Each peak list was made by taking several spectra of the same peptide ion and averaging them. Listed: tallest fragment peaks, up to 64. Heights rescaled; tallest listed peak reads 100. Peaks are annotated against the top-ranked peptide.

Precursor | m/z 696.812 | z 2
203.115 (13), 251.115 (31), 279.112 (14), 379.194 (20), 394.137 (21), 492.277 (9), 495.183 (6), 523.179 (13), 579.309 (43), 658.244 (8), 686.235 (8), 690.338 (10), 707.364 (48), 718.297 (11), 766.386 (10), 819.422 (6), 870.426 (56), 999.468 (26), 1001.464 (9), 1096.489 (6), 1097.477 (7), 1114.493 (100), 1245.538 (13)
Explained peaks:
379.194	y3 +MTK
492.277	y4 +I
579.309	y5 +S
707.364	y6 +Q
870.426	y7 +Y
999.468	y8 +E
1114.493	y9 +D
1245.538	y10 +M
279.112	b2 +FM
394.137	b3 +D
523.179	b4 +E
686.235	b5 +Y
690.338	y6-NH3
1096.489	y9-H2O
251.115	a2
495.183	a4
658.244	a5
1097.477	y9-H2O isotope
Best candidate: FMDEYQSIMTK
Confidence in the match: firm
Mods: none; Calculated mass: 1391.6101 Da; Matched intensity: 90%; Backbone bonds with an ion: 8 of 10; Order not shown by the fragments: M9-K11

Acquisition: Species: Zea mays. Ions fragmented via CID.